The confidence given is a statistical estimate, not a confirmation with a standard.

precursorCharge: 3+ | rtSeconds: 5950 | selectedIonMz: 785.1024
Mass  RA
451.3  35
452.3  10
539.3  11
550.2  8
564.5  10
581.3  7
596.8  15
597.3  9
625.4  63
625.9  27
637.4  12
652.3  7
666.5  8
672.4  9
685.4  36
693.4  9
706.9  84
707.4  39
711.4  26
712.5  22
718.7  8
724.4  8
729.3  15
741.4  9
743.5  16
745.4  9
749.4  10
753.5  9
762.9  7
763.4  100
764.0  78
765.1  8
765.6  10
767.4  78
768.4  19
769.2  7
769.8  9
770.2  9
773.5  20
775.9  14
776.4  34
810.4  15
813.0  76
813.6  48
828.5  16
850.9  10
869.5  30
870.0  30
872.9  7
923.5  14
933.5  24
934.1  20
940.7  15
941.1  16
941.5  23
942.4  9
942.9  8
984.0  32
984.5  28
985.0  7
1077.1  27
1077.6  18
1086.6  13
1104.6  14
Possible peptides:
1. SLGETQLVLYGDVEELK(tmtpro)R (0.99)
PTMs: a TMTpro tag on K17
Formula: C98[13C]7H174N24[15N]2O34
Monoisotopic mass: 2352.2861 Da
Share of listed intensity explained: 41%
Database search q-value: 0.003
Source protein: Cytoskeleton-associated protein 4 (CKAP4, Q07065)
Protein's organism: Homo sapiens
Neutral mass: 2352.285 Da
Residues whose order the peaks leave open: S1-L2, G3-E4, V13-R18
Assignments: 763.4 y10++, 706.9 y9++, 813.0 y11++, 625.4 y8++, 984.0 y14++, 870.0 y12++, 1077.1 y16++, 711.4 b7-H2O, 933.5 y13++, 941.5 b9, 1077.6 y6, 828.5 b8, 810.4 b8-H2O, 729.3 b7, 1104.6 b10, 942.4 b9 13C, 718.7 y16+++, 581.3 b11++

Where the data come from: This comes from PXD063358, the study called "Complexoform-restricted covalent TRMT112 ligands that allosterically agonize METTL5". Sample organism: Homo sapiens. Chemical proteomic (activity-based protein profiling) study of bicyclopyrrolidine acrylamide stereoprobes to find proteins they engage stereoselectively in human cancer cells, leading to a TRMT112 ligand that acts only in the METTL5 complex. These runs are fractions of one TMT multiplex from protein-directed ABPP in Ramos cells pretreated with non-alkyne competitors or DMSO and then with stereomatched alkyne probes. Experimental condition: strain: Ramos; material: cells; extract: streptavidin enrichment of probe-labelled proteins (protein-directed ABPP); method: TMT multiplex, MS3, Orbitrap; multiplexed conditions: DMSO or competitors FWG-1A, FWG-1B, FWG-2A, FWG-2B (50 µM, 3 h) followed by alkyne probes FWG-3A, FWG-3B, FWG-4A, FWG-4B (10 µM, 1 h); fraction: 06. Cleaved with trypsin. Fragmentation by CID. The fragment scans are low resolution (about ±0.5 m/z).